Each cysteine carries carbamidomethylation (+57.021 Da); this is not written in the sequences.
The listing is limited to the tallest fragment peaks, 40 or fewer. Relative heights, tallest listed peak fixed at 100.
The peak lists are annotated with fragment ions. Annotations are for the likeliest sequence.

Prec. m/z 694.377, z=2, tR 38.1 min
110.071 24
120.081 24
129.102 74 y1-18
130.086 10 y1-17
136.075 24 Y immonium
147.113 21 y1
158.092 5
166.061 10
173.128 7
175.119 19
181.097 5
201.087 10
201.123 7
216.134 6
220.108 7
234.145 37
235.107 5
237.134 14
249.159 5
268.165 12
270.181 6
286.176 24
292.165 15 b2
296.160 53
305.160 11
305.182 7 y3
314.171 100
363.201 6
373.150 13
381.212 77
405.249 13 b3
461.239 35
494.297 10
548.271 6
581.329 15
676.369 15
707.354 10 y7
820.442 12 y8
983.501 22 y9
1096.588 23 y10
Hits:
1) YKIYLSDSLTGK (prob. 99%)
Modified residues: none
Chemical formula: C64H102N14O20
Theoretical neutral mass: 1386.7395 Da
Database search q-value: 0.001
Measured neutral mass: 1386.739 Da
Residues the ladder does not order: Y1-K2, S6-L9, T10-G11

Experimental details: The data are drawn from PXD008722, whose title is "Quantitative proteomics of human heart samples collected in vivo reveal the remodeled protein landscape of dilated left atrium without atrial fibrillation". The material is from Homo sapiens. Conditions of this sample: material: right atrium biopsy; clinical group: mitral valve regurgitation; fraction: 4. The peptides result from digestion with trypsin. For these measurements the instrument was Q Exactive and fragmentation was done by HCD.